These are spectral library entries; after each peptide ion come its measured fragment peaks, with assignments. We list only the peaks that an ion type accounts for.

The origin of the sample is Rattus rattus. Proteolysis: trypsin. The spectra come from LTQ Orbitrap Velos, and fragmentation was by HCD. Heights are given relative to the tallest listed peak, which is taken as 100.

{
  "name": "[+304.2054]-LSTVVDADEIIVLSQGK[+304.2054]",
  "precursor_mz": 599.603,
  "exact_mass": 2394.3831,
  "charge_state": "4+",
  "peaks": {"102.055": [11, "imm E"], "213.159": [11, "internal-IV"], "245.078": [19, "internal-DE"], "305.210": [15, "intact tag"], "358.160": [15, "internal-DEI"], "401.164": [11, "internal-VDAD"], "418.294": [53, "b1"], "431.141": [18, "internal-DADE"], "451.315": [54, "y1"], "487.316": [14, "b2-H2O"], "508.336": [100, "y2"], "588.363": [49, "b3-H2O"], "606.373": [43, "b3"], "619.367": [20, "y3-NH3"], "636.395": [32, "y3"], "687.432": [17, "b4-H2O"], "705.441": [49, "b4"], "723.427": [91, "y4"], "836.509": [43, "y5"], "935.576": [26, "y6"], "1048.661": [15, "y7"]}
}
How sure: confident, 99%

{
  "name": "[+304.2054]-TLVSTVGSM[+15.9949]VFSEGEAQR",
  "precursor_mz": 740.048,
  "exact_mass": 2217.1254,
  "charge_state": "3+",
  "peaks": {"157.097": [21, "internal-VG"], "175.119": [84, "y1"], "305.210": [31, "intact tag"], "374.211": [21, "y3"], "406.257": [45, "b1"], "501.330": [20, "b2-H2O"], "519.342": [100, "b2"], "560.278": [41, "y5"], "618.410": [70, "b3"], "687.435": [37, "b4-H2O"], "689.322": [20, "y6"], "705.446": [23, "b4"], "776.355": [57, "y7"], "788.479": [44, "b5-H2O"], "806.487": [33, "b5"], "923.413": [42, "y8"], "1022.486": [20, "y9"]}
}
How sure: confident, 99%

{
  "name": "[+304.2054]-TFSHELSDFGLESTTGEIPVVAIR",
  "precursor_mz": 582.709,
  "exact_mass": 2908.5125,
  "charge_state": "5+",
  "peaks": {"102.055": [23, "imm E"], "110.072": [15, "imm H"], "169.134": [31, "internal-PV-CO"], "175.119": [26, "y1"], "197.129": [21, "internal-PV"], "243.133": [10, "internal-EL"], "267.112": [7, "internal-HE"], "288.204": [8, "y2"], "327.720": [25, "y6++"], "359.241": [26, "y3"], "389.212": [23, "b4++"], "444.723": [10, "b5-H2O++"], "453.734": [77, "b5++"], "458.310": [92, "y4"], "510.282": [23, "b6++"], "510.775": [10, "b6++ 13C"], "544.792": [9, "b7-H2O++"], "557.379": [27, "y5"], "602.297": [11, "b8-H2O++"], "611.305": [74, "b8++"], "640.353": [13, "b3"], "654.431": [100, "y6"], "684.840": [12, "b9++"], "704.347": [16, "b10-H2O++"], "713.352": [89, "b10++"], "777.415": [13, "b4"], "834.417": [11, "b12++"], "906.449": [14, "b5"]}
}
How sure: confident, 99%

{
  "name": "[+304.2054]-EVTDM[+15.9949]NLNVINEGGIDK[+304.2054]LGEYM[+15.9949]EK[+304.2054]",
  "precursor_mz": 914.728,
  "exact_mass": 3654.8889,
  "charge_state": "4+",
  "peaks": {"228.134": [28, "internal-GGI"], "305.211": [26, "intact tag"], "434.252": [73, "b1"], "451.316": [42, "y1"], "533.320": [88, "b2"], "580.357": [27, "y2"], "634.371": [30, "b3"], "749.395": [43, "b4"], "811.458": [28, "y8++"], "811.958": [33, "y8++ 13C"], "890.452": [25, "y4"], "896.431": [37, "b5"], "950.537": [22, "y12-CH4SO++"], "951.031": [32, "y12-CH4SO++ 13C"], "982.531": [66, "y12++"], "1010.472": [89, "b6"], "1076.516": [42, "y6"], "1104.075": [56, "y14++"], "1104.575": [100, "y14++ 13C"], "1123.556": [27, "b7"], "1160.618": [29, "y15++"], "1161.116": [70, "y15++ 13C"]}
}
How sure: confident, 99%